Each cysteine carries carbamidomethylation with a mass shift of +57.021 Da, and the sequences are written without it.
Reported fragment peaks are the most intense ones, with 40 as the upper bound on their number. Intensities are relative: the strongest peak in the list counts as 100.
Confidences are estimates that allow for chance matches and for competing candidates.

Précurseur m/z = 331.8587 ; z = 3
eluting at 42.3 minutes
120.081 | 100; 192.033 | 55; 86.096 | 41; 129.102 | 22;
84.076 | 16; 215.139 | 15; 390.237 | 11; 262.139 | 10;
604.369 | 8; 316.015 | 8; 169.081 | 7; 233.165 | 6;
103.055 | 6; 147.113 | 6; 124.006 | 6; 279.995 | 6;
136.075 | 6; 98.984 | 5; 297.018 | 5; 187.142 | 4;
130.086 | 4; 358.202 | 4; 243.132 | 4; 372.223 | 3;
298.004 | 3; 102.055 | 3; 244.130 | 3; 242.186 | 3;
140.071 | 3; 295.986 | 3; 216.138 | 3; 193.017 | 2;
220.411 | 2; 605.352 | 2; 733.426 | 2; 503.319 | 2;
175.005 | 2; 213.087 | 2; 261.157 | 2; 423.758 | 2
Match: FLETIKDK, 0.99
Mods: none | Theoretical neutral mass: 992.5542 Da | Error: +0.0 ppm | Share of listed intensity explained: 64% | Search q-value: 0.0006 | Protein match: Amino acid ABC transporter, amino acid-binding protein/permease protein (SP_1241, A0A0H2UQ91) | Protein positions: 144-151 | Organism: Streptococcus pneumoniae | Stretches of unproven order: none
Explained peaks: y1 147.113, y2 262.139, y3 390.237, y4 503.319, y5 604.369, y7^2 423.758, b2 261.157, y1-H2O 129.102, y1-NH3 130.086, y2-H2O 244.130, y3-H2O 372.223, b6-NH3^2 358.202, a2 233.165, int. TI-CO 187.142, int. TI 215.139, int. IK 242.186, int. LE 243.132, immonium L/I 86.096, immonium E 102.055, immonium F 120.081

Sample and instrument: The sample derives from Streptococcus pneumoniae TIGR4. Protease for the digest: trypsin. Instrument | Q Exactive HF.